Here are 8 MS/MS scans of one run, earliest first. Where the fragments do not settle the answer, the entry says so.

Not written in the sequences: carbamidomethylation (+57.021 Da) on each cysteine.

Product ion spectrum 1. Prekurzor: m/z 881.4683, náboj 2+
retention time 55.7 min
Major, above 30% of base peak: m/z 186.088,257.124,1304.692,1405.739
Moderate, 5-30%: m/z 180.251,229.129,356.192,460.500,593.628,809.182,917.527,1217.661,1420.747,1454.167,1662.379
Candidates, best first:
1. NAAVTSGATASAAAASGKVR at M+1, 90%
Bond coverage: 5 of 19; Protein: Uncharacterized protein (LtaPh_1513400, A0A640KIL4); Protein's organism: Leishmania tarentolae
Assignments:
b2: 186.09
a3: 229.13
b3: 257.12
b4: 356.19
y14: 1217.66
y15: 1304.69
y16: 1405.74

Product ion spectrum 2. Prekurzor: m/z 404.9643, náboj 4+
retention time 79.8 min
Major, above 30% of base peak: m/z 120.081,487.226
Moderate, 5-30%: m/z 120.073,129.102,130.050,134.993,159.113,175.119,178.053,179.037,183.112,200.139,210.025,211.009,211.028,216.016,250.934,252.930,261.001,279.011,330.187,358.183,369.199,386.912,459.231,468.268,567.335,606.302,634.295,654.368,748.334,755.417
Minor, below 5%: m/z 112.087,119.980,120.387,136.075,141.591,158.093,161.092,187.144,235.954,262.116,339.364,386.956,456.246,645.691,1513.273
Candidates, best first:
1. RGSGEFNLTSVVGHR at M+1, 99%
Bond coverage: 10 of 14; Protein: Uncharacterized protein (LtaPh_1612200, A0A640KCQ4); Protein's organism: Leishmania tarentolae
Assignments:
Imm-R-NH3: 112.09
Imm-F: 120.08
y1-NH3: 158.09
y1: 175.12
a4: 330.19
b4: 358.18
y3: 369.20
a5: 459.23
y4: 468.27
b5: 487.23
y5: 567.34
a6: 606.30
b6: 634.30
y6: 654.37
b7: 748.33
y7: 755.42

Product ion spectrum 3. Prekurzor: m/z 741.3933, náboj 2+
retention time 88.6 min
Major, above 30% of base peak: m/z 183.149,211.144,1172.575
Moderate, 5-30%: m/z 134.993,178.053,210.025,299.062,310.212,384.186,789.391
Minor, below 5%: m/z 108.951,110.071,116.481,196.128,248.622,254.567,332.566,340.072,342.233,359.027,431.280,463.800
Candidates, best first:
1. PLVPGTQPVSEAMR, 60%
Assignments:
a2: 183.15
b2: 211.14
b3: 310.21
int PGTQ: 384.19
y7: 789.39
y11: 1172.58

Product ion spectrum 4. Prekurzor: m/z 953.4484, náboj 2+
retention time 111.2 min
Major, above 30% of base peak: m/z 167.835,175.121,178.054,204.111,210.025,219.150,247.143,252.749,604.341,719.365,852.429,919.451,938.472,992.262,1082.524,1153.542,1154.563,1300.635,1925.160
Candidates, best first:
1. FVEETFAYAEN[+0.9840]TLQSR, 98%
Bond coverage: 8 of 15; Protein: Uncharacterized protein (LtaPh_1507700, A0A640KDV4); Protein's organism: Leishmania tarentolae
Assignments:
y1: 175.12
a2: 219.15
b2: 247.14
y5: 604.34
y6: 719.37
y8: 919.45
y9: 1082.52
y10: 1153.54
y11: 1300.64

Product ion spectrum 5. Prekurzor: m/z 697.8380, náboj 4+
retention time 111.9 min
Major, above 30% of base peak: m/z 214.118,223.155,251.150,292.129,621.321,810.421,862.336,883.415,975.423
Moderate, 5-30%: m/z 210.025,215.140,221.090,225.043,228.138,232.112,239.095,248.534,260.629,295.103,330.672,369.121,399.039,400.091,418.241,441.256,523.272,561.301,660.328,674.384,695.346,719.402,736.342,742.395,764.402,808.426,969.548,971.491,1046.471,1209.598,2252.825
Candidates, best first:
1. FFAHDEDLACVEGDLVHIKQCRK at M+1, 60%
Assignments:
y5: 719.40
b7: 862.34
y7: 969.55
b8: 975.42
b9: 1046.47

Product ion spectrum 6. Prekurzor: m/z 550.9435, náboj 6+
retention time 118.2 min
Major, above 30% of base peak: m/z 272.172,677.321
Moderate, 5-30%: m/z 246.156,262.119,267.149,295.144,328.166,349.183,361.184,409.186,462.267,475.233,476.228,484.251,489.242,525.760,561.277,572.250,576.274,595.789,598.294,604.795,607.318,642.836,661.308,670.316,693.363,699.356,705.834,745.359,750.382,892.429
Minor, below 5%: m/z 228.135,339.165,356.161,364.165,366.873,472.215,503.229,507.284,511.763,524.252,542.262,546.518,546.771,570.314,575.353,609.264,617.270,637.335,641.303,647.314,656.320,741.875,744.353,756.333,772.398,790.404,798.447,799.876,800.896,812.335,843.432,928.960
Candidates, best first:
1. AEGGALNLHLQHAMDELNTADTREHILSSR at M+1, 90%
Bond coverage: 9 of 29; Protein: Uncharacterized protein (LtaPh_2719700, A0A640KKQ5); Protein's organism: Leishmania tarentolae
Assignments:
y3: 349.18
y9+++: 366.87
y4: 462.27
y5: 575.35
y10++: 607.32
y11++: 642.84
y12++: 693.36
y13-NH3++: 741.88
y13++: 750.38
b17-NH3++: 892.43
y16++: 928.96

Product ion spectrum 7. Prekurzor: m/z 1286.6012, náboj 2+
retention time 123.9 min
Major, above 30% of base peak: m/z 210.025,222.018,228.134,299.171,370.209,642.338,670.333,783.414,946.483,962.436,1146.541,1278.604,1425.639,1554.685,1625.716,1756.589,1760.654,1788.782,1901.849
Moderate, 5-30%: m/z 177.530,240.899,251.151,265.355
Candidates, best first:
1. NLAAYHLYAEAYQTQQEESWR at M+1, 90%
Bond coverage: 9 of 20; Protein: Uncharacterized protein (LtaPh_1912651, A0A640KEC3); Protein's organism: Leishmania tarentolae
Assignments:
b2: 228.13
int HL: 251.15
b3: 299.17
b4: 370.21
a6: 642.34
b6: 670.33
b7: 783.41
b8: 946.48
y7: 962.44
b10: 1146.54
y11: 1425.64
y12: 1554.69
y13: 1625.72
y14: 1788.78
y15: 1901.85

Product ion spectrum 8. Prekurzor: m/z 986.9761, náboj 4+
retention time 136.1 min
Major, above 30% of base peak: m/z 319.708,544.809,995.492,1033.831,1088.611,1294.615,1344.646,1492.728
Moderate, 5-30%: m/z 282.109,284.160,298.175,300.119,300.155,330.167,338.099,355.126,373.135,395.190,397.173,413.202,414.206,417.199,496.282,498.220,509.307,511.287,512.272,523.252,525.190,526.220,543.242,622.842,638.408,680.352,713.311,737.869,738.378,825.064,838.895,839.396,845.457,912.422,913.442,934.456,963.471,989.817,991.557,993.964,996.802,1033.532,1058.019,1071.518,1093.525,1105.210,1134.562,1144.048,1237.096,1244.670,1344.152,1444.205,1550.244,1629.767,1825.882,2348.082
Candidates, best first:
1. AVENESTLDPSLVDWTAKYFSDDDASTFAEPPRLR at M+2, 99%
Bond coverage: 21 of 34; Protein: Uncharacterized protein (LtaPh_2808600, A0A640KKI8); Protein's organism: Leishmania tarentolae
Assignments:
int DPS-H2O: 282.11
int PSL: 298.18
int DPS: 300.12
b3: 300.16
y5++: 319.71
int TLD: 330.17
int ENE-H2O: 355.13
int ENE: 373.14
int AEPP: 395.19
b4-NH3: 397.17
int LDPS: 413.20
b4: 414.21
int STLD: 417.20
int PSLVD: 512.27
b5-NH3: 526.22
b5: 543.24
y11++: 622.84
y5: 638.41
y12++: 680.35
b7-H2O: 713.31
y13++: 737.87
y21+++: 825.06
y15++: 838.90
y15++ iso1: 839.40
y16++: 912.42
y17++: 993.96
y26+++: 995.49
y27+++: 1033.83
y18++: 1058.02
y28+++: 1071.52
y19++: 1093.53
y29+++: 1105.21
y20++: 1144.05
y21++: 1237.10
y11: 1244.67
y22++: 1294.62
y23++: 1344.15
y23++ iso1: 1344.65
y25++: 1444.21
y26++: 1492.73
y27++: 1550.24

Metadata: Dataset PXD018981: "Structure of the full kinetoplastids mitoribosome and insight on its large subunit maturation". Organisms in this study: Leishmania tarentolae and Trypanosoma cruzi cruzi. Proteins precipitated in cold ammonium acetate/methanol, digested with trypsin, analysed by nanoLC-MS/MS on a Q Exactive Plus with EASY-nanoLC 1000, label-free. Proteins were cut into peptides with trypsin. Precursors were fragmented using HCD.